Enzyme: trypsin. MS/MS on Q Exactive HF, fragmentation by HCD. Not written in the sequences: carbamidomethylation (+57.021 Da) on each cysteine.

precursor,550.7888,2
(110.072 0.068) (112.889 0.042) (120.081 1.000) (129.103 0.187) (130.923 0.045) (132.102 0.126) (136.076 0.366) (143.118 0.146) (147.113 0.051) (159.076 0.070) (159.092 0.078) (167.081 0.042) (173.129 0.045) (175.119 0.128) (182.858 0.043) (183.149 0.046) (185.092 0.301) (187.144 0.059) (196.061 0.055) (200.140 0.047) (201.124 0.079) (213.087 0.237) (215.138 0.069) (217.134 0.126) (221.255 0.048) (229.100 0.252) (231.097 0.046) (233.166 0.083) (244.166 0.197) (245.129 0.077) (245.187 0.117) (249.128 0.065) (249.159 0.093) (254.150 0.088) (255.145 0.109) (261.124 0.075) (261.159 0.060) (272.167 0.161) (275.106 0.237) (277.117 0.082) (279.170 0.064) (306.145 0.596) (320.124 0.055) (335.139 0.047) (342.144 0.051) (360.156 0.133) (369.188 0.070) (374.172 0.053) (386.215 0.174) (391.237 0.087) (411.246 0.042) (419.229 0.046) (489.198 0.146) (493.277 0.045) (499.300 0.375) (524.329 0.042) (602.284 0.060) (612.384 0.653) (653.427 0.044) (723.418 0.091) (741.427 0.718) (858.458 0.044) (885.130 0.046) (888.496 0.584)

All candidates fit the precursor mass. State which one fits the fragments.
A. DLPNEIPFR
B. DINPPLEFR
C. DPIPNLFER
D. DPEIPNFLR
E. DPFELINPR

DPFELINPR, option E. Matched b and y fragment ions: 2 for A, 2 for B, 4 for C, 4 for D and 11 for E.

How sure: 0.99
Peaks accounted for: 120.081 (Imm-F), 175.119 (y1), 185.092 (a2), 213.087 (b2), 217.134 (int. PF-CO), 245.129 (int. PF), 255.145 (y2-NH3), 277.117 (int. FE), 342.144 (b3-H2O), 360.156 (b3), 369.188 (y3-NH3), 374.172 (int. PFE), 386.215 (y3), 489.198 (b4), 493.277 (y8++), 499.300 (y4), 602.284 (b5), 612.384 (y5), 723.418 (y6-H2O), 741.427 (y6), 888.496 (y7)